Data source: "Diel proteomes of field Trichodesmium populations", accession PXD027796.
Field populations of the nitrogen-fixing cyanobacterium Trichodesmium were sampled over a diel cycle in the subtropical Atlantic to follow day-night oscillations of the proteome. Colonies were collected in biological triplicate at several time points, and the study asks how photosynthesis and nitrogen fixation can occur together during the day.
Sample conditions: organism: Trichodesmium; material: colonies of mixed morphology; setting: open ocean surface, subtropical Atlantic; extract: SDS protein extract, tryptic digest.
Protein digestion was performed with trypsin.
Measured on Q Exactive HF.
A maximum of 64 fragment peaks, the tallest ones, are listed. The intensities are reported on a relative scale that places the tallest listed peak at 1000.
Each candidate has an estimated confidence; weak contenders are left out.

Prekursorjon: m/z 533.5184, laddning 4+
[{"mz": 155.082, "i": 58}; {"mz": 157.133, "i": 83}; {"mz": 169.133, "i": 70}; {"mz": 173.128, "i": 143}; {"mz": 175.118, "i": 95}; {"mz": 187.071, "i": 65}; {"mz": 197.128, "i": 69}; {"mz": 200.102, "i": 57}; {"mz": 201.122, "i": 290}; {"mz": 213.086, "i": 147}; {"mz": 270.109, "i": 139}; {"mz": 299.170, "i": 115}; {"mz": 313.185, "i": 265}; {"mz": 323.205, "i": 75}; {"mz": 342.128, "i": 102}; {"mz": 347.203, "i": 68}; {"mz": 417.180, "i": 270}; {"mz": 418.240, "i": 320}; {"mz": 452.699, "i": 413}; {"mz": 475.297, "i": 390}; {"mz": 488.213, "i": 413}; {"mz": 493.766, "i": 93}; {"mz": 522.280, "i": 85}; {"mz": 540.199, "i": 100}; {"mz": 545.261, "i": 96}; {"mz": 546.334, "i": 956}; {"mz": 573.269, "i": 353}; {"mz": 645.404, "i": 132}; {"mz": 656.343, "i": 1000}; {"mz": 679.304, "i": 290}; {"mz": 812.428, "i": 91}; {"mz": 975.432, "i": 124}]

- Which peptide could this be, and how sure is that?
  ADTHDVHGAALGPDEVAATRK [near certain, 99%]

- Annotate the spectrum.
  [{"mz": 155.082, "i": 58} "int(GP)"; {"mz": 157.133, "i": 83} "n/a"; {"mz": 169.133, "i": 70} "n/a"; {"mz": 173.128, "i": 143} "n/a"; {"mz": 175.118, "i": 95} "n/a"; {"mz": 187.071, "i": 65} "b2"; {"mz": 197.128, "i": 69} "n/a"; {"mz": 200.102, "i": 57} "int(GAA)"; {"mz": 201.122, "i": 290} "n/a"; {"mz": 213.086, "i": 147} "int(PD)"; {"mz": 270.109, "i": 139} "b3-H2O"; {"mz": 299.170, "i": 115} "n/a"; {"mz": 313.185, "i": 265} "int(GAAL)"; {"mz": 323.205, "i": 75} "y6²⁺"; {"mz": 342.128, "i": 102} "int(PDE)"; {"mz": 347.203, "i": 68} "n/a"; {"mz": 417.180, "i": 270} "b8²⁺"; {"mz": 418.240, "i": 320} "n/a"; {"mz": 452.699, "i": 413} "b9²⁺"; {"mz": 475.297, "i": 390} "y4"; {"mz": 488.213, "i": 413} "b10²⁺"; {"mz": 493.766, "i": 93} "y9²⁺"; {"mz": 522.280, "i": 85} "y10²⁺"; {"mz": 540.199, "i": 100} "b5"; {"mz": 545.261, "i": 96} "n/a"; {"mz": 546.334, "i": 956} "y5"; {"mz": 573.269, "i": 353} "b12²⁺"; {"mz": 645.404, "i": 132} "y6"; {"mz": 656.343, "i": 1000} "n/a"; {"mz": 679.304, "i": 290} "b14²⁺"; {"mz": 812.428, "i": 91} "n/a"; {"mz": 975.432, "i": 124} "b10"]

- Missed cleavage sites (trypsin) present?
  The missed-cleavage count is 1, with no cut after R20.

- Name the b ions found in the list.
  b2, b5, b8, b9, b10, b12 and b14.

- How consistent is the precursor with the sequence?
  With a calculated m/z of 533.5186, the error comes to -0.4 ppm.